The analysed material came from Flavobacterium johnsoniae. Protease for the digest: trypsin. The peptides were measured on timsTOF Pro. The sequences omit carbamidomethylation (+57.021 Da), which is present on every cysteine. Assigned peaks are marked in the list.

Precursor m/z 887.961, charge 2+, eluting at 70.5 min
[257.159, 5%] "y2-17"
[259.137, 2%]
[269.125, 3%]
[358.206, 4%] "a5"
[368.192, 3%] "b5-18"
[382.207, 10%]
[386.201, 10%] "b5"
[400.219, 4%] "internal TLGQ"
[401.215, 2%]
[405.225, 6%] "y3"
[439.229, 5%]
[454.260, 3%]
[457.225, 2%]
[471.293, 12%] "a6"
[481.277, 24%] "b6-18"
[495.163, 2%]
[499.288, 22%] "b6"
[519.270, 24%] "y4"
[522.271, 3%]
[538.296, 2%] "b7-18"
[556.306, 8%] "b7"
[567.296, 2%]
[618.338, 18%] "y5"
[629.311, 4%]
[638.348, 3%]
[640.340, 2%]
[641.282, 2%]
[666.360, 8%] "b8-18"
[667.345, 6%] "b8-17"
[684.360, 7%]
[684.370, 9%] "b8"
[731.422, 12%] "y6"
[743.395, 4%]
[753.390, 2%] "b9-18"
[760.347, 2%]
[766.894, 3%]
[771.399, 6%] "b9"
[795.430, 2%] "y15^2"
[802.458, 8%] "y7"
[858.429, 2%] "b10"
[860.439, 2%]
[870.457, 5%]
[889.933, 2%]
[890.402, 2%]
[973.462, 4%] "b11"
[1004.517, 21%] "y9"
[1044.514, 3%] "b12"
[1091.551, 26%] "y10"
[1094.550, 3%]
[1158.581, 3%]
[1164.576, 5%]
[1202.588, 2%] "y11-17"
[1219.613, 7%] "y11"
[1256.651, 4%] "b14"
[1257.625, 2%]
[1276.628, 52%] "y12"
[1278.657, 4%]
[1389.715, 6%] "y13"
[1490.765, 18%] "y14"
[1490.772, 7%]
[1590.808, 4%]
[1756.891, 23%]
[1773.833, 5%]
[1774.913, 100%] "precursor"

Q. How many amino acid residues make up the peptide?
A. The peptide has 18 residues.

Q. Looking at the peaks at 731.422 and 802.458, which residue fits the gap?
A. Gap of 71.036 observed, consistent with residue mass 71.037 for alanine (A).

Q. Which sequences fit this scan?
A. GGAVTLGQSSDALVNMVR (99%)

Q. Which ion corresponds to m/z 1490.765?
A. m/z 1490.765 corresponds to y14, i.e. the last 14 residues (TLGQSSDALVNMVR), charge 1+.

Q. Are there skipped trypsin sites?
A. Zero missed sites.

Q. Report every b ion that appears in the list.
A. b5, b6, b7, b8, b9, b10, b11, b12 and b14.